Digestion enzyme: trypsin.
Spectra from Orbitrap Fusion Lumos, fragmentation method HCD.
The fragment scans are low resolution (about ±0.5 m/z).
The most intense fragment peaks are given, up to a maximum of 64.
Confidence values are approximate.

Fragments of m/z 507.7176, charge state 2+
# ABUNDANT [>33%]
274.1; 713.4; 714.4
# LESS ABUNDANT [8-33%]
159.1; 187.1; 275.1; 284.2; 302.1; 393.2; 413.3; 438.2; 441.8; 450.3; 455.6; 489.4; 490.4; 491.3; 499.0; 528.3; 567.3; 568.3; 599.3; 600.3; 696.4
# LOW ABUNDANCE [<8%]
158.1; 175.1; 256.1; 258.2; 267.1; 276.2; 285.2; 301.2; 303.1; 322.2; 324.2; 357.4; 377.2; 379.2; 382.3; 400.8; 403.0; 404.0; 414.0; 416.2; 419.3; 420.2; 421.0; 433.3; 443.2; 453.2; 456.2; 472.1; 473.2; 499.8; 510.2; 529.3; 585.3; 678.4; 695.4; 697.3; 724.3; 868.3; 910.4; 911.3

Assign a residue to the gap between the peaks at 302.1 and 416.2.
Difference 114.1, in line with asparagine (N) (residue mass 114.0).

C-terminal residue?
Lysine, K.

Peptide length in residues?
Its length is 8 residues.

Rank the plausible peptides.
#1 DWNADHEK: firm, 99%

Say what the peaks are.
y2	276.2
y3	413.3
y4	528.3
y5	599.3
y6	713.4
y7 2+	450.3
b2	302.1
b3	416.2
b7	868.3
y2-H2O	258.2
y4-H2O	510.2
y6-H2O	695.4
b2-H2O	284.2
b5-NH3	585.3
a2	274.1
parent-H2O 2+	499.0
immonium W	159.1
y4 iso1	529.3
y5 iso1	600.3
y6 iso1	714.4

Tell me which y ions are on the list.
y2, y3, y4, y5, y6 and y7.

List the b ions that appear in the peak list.
b2, b3 and b7.

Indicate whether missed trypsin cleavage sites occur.
No missed sites.